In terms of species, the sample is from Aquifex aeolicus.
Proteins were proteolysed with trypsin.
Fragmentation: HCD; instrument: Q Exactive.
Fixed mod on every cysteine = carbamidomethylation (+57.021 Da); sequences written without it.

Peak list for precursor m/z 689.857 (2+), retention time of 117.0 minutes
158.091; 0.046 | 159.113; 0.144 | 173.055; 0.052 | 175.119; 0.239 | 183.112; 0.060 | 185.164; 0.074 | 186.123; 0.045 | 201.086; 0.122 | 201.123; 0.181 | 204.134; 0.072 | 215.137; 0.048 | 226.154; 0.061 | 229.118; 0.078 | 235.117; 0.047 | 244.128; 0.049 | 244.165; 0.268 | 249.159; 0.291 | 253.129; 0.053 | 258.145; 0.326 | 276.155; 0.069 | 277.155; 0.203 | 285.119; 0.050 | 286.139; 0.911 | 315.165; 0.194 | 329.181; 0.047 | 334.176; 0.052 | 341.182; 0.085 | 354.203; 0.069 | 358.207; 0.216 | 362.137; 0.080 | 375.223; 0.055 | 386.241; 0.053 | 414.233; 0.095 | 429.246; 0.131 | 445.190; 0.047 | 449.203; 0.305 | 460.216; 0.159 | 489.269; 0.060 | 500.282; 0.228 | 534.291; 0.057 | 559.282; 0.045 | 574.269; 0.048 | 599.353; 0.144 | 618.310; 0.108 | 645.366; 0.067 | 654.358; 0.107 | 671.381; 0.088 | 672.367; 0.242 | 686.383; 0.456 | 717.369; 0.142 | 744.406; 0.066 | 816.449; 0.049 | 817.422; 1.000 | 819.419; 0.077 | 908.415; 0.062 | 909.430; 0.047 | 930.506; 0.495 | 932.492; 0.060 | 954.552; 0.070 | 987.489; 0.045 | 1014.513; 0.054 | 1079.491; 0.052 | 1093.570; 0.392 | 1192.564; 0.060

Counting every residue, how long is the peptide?
13 residues long.

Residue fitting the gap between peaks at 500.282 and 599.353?
The difference is 99.071, which corresponds to valine (V), residue mass 99.068.

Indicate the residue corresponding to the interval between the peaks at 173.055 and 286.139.
The gap equals 113.084 and corresponds to leucine or isoleucine (L/I), which has a residue mass of 113.084.

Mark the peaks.
244.165 is y2 | 358.207 is y3 | 429.246 is y4 | 500.282 is y5 | 599.353 is y6 | 686.383 is y7 | 817.422 is y8 | 930.506 is y9 | 1093.570 is y10 | 173.055 is b2 | 286.139 is b3 | 449.203 is b4 | 226.154 is y2-H2O | 341.182 is y3-NH3 | 258.145 is a3 | 249.159 is IY-CO internal | 277.155 is IY internal | 329.181 is SVAA internal | 334.176 is GIY internal

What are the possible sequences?
1. DGIYIMSVAANPK | very strong

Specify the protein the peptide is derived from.
Cytochrome c (cyc, O66458), residues 79 to 91.

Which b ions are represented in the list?
b2, b3 and b4.

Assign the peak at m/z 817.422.
It is y8 at m/z 817.422: the last 8 residues (MSVAANPK), charge 1+.